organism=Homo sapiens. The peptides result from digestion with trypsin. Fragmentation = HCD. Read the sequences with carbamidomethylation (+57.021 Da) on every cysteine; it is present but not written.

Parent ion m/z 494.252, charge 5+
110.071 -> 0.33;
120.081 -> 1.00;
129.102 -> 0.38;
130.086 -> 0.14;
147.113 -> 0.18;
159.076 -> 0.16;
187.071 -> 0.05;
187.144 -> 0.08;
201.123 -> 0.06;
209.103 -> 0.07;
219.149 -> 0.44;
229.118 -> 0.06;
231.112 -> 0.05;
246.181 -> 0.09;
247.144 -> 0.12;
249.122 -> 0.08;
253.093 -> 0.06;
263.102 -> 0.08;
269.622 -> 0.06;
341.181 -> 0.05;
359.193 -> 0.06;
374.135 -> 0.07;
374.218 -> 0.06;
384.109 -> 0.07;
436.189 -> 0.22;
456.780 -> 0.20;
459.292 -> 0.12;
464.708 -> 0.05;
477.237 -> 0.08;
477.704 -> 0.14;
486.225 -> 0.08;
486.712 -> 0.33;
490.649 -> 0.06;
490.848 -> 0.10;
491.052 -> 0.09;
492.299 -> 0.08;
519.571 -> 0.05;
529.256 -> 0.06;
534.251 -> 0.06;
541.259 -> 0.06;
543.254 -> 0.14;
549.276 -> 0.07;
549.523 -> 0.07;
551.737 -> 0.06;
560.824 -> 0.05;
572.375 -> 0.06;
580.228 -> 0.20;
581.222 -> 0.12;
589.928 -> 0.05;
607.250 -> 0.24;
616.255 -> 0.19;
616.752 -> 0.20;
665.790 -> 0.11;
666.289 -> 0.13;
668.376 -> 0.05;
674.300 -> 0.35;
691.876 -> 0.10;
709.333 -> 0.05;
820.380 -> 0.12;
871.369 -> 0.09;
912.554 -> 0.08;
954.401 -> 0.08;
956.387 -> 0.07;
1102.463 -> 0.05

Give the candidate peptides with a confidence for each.
1. HERDAFDTLFDHAPDKLNVVK: 0.99

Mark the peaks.
120.08 is imm. F, 129.10 is y1-H2O, 674.30 is b11^2+, 110.07 is imm. H, 486.71 is b8^2+, 436.19 is b7^2+, 456.78 is y8^2+, 147.11 is y1, 159.08 is int DA-CO, 543.25 is b9^2+, 130.09 is y1-NH3, 477.70 is b8-H2O^2+, 666.29 is b11-NH3^2+ isotope, 459.29 is y4, 665.79 is b11-NH3^2+, 490.85 is parent-NH3^5+, 691.88 is y12^2+, 871.37 is b7, 246.18 is y2, 491.05 is parent-NH3^5+ isotope, 912.55 is y8, 492.30 is y9^2+, 263.10 is int FD, 954.40 is b8-H2O, 477.24 is int FDTL, 209.10 is int HA, 253.09 is int DH, 374.22 is y10^3+, 269.62 is b4^2+, 490.65 is parent-H2O^5+, 534.25 is b9-H2O^2+, 572.38 is y5, 341.18 is int PDK, 589.93 is b15^3+, 187.07 is int DA, 560.82 is y10^2+

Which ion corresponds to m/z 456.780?
That's y8^2+ at m/z 456.780, in other words the last 8 residues (PDKLNVVK), charge 2+.